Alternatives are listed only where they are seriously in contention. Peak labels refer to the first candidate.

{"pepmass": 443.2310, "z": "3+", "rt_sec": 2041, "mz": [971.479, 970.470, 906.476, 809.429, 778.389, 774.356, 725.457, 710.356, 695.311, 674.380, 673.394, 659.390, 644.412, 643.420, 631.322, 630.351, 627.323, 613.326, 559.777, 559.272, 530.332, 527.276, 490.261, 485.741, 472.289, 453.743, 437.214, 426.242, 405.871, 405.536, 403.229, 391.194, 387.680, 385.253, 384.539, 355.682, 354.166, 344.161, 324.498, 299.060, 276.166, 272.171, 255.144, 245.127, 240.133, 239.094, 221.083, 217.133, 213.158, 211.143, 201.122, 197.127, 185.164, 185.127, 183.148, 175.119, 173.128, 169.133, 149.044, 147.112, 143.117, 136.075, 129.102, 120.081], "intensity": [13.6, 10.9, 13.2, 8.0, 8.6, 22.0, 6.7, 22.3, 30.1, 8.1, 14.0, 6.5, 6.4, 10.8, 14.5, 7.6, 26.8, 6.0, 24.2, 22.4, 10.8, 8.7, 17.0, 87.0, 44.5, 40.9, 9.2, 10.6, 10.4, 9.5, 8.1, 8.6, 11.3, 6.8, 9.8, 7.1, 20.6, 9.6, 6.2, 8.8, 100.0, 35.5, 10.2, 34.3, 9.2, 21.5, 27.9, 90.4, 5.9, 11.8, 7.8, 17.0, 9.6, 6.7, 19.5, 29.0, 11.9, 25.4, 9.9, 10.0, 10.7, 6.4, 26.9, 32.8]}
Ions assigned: 175.119 y1+ +R, 276.166 y2+ +T, 391.194 y3+ +D, 490.261 y4+ +V, 627.323 y5+ +H, 774.356 y6+ +M(ox), 387.680 y6++, 437.214 y7++ +V, 970.470 y8+ +P, 485.741 y8++, 559.272 y9++ +F, 405.536 y10+++ +P, 211.143 b2+ +LP, 710.356 y6-CH4SO+, 355.682 y6-CH4SO++, 809.429 y7-CH4SO+, 906.476 y8-CH4SO+, 453.743 y8-CH4SO++, 527.276 y9-CH4SO++, 183.148 a2+, 344.161 int PVM(ox), 695.311 int PVM(ox)HVD, 120.081 immonium F, 405.871 y10+++ 13C, 559.777 y9++ 13C
Interpretation: LPFPVM(ox)HVDTR, 99%
Modified residues: oxidation on M6; Backbone bonds with an ion: 10 of 10; Precursor neutral mass: 1326.671 Da

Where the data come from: The protease used was trypsin. Fragmentation: HCD; instrument: LTQ Orbitrap Elite.